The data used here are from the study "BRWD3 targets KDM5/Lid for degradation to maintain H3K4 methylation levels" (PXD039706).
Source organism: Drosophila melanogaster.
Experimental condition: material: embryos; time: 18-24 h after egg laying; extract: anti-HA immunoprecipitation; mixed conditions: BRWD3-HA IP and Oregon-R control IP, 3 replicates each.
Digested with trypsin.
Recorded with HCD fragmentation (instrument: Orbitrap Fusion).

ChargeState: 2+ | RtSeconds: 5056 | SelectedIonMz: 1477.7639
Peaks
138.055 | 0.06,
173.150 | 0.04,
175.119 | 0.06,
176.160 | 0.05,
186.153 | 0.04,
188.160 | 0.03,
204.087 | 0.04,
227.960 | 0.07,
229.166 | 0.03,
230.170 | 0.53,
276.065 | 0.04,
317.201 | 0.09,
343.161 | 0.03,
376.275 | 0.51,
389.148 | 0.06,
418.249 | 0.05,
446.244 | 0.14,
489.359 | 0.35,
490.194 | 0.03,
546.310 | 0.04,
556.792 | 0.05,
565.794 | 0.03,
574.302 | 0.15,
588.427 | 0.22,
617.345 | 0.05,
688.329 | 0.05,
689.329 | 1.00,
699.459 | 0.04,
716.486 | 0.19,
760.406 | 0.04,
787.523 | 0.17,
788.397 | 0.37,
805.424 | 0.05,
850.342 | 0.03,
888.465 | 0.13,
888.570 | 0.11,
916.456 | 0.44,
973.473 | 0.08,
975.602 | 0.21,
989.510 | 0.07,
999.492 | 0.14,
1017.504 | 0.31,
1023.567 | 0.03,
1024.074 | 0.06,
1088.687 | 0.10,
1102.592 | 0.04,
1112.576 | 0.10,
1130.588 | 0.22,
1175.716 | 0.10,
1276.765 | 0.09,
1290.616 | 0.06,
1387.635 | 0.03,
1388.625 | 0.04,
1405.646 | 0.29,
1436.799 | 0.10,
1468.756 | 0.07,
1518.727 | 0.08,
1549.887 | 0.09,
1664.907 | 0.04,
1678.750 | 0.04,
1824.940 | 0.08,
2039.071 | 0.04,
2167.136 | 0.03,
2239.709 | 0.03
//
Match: (+229.16)-SEQDVQTIC(+57.02)DLC(+57.02)TSLSTAQVLK(+229.16) (99%)
Elemental formula: C118[13C]8H214N30[15N]2O44S2 | Theoretical neutral mass: 2953.5142 Da | Precursor mass error: -0.3 ppm | Share of listed intensity explained: 89% | Cleavages seen: 21 of 21 | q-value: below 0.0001 | Observed mass: 2953.513 Da | Stretches of unproven order: none
Marked peaks: whole tag (230.170), internal-C(+57.02)D (276.065), b1 (317.201), internal-QDV (343.161), y1 (376.275), internal-IC(+57.02)D (389.148), a2 (418.249), b2 (446.244), y2 (489.359), internal-TIC(+57.02)D (490.194), a3 (546.310), b3 (574.302), y3 (588.427), b4 (689.329), y4-NH3 (699.459), y4 (716.486), a5 (760.406), y5 (787.523), b5 (788.397), a6 (888.465), y6 (888.570), b6 (916.456), y7 (975.602), a7 (989.510), b7-H2O (999.492), b7 (1017.504), y8 (1088.687), a8 (1102.592), b8-H2O (1112.576), b8 (1130.588), y9 (1175.716), y10 (1276.765), b9 (1290.616), b10-H2O (1387.635), b10-NH3 (1388.625), b10 (1405.646), y11 (1436.799), prec-H2O++ (1468.756), b11 (1518.727), y12 (1549.887), y13 (1664.907), b12 (1678.750), y14 (1824.940), y16 (2039.071), y17 (2167.136)